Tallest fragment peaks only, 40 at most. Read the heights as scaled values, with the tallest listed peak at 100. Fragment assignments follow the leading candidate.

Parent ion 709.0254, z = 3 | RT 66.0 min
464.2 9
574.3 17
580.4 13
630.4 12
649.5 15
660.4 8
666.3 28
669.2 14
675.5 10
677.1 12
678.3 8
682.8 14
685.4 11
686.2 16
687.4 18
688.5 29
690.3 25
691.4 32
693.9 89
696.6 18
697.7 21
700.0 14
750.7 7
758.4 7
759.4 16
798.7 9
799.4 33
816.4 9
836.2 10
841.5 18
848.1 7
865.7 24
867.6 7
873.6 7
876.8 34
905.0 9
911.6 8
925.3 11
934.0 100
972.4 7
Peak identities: 574.3 (y4), 816.4 (y6 +LE), 630.4 (y10++), 759.4 (y12++ +EE), 876.8 (y14++ +AY), 685.4 (y5-H2O), 867.6 (y14-H2O++)
Possible identities:
1) MKNAYEESLDQLETLK(cam)R	less likely, 25%
2) (cam)-MKNAYEESLDQLETLKR	less likely, 5%
3) MK(cam)NAYEESLDQLETLKR	less likely, 5%
Neutral mass: 2124.054 Da

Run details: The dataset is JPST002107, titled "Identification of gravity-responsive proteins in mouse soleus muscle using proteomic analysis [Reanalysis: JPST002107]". Organism: Mus musculus. The peptides come from proteins digested with trypsin. Precursors were fragmented using CID; instrument: LTQ Orbitrap Elite. The fragment scans are low resolution (about ±0.5 m/z).